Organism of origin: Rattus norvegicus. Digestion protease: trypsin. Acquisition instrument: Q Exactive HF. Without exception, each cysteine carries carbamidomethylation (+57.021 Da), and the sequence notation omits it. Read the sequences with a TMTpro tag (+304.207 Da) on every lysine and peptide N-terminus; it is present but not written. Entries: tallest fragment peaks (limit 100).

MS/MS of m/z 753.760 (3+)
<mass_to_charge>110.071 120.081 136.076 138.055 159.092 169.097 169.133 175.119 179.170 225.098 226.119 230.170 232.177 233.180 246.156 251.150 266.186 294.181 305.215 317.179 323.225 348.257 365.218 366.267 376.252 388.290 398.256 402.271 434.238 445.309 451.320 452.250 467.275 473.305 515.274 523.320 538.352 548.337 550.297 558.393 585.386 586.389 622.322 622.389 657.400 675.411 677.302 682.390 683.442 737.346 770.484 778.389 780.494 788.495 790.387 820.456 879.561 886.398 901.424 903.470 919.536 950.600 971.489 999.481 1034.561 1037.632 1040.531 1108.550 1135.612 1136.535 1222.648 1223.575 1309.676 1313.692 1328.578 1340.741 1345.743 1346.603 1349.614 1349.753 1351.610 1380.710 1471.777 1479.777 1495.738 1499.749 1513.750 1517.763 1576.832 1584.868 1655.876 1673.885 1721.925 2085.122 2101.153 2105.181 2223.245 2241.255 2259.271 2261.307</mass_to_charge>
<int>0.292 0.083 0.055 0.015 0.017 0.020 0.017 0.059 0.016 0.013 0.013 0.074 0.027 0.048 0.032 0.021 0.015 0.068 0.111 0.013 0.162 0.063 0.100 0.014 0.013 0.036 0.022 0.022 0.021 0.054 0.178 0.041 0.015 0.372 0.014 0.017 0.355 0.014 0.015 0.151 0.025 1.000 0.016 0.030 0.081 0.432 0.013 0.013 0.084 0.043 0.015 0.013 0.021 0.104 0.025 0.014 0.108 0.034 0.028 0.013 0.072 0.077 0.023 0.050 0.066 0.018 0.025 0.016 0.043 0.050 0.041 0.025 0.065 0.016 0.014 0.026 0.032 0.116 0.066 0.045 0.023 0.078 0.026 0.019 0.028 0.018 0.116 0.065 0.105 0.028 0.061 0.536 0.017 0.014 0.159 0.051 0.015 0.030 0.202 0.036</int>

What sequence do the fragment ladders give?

The precursor, m/z 753.760 with charge state 3+, has neutral mass 2258.258 Da.

y series from the C-terminal end, starting value H2O + H+ (19.018):
y1 451.320: +432.302 = K(+304.21)
y2 538.352: +87.032 = S
y3 675.411: +137.059 = H
y4 788.495: +113.084 = L/I
y5 919.536: +131.041 = M
y6 1034.561: +115.025 = D
y7 1135.612: +101.051 = T
y8 1222.648: +87.036 = S
y9 1309.676: +87.028 = S
y10 1380.710: +71.034 = A
y11 1479.777: +99.067 = V
y12 1576.832: +97.055 = P
y13 1673.885: +97.053 = P
Delta (MH+ - last y): 585.38 = a gap of unknown composition

The b series goes from the N-terminus, and its starting value is a proton (1.007):
b1 402.271: +401.264 = P with the terminal +304.21
b2 473.305: +71.034 = A
b3 586.389: +113.084 = L/I
b4 683.442: +97.053 = P
b5 780.494: +97.052 = P
b6 879.561: +99.067 = V
b7 950.600: +71.039 = A
b8 1037.632: +87.032 = S
b? 1340.741: +303.109 = a gap of unknown composition
b? 1471.777: +131.036 = M
b? 1584.868: +113.091 = L/I
b? 1721.925: +137.057 = H
Remainder from the last b ion to MH+ minus water: 519.33 = a mass that would fit K(+304.21) + S

Match: PAIPPVASSTDMLHSK, calculated mass 2258.259 Da. Caveat: nothing in these steps tells L from I.

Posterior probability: 0.99
Peak assignments: 586.389: b3, 1673.885: y13, 675.411: y3, 473.305: b2, 538.352: y2, 110.071: imm(H), 2259.271: parent, 451.320: y1, 558.393: a3, 305.215: whole tag, 879.561: b6, 1576.832: y12, 788.495: y4, 365.218: int PPVA, 683.442: b4, 657.400: y3-18, 1380.710: y10, 950.600: b7, 919.536: y5, 294.181: int PPV, 1034.561: y6, 1309.676: y9, 1655.876: y13-18, 445.309: a2, 1135.612: y7, 1222.648: y8, 452.250: int PPVAS, 1584.868: b13, 1471.777: b12, 1340.741: b11, 402.271: b1, 251.150: int LH, 780.494: b5, 1479.777: y11, 1037.632: b8, 1721.925: b14, 770.484: y4-18, 225.098: int HS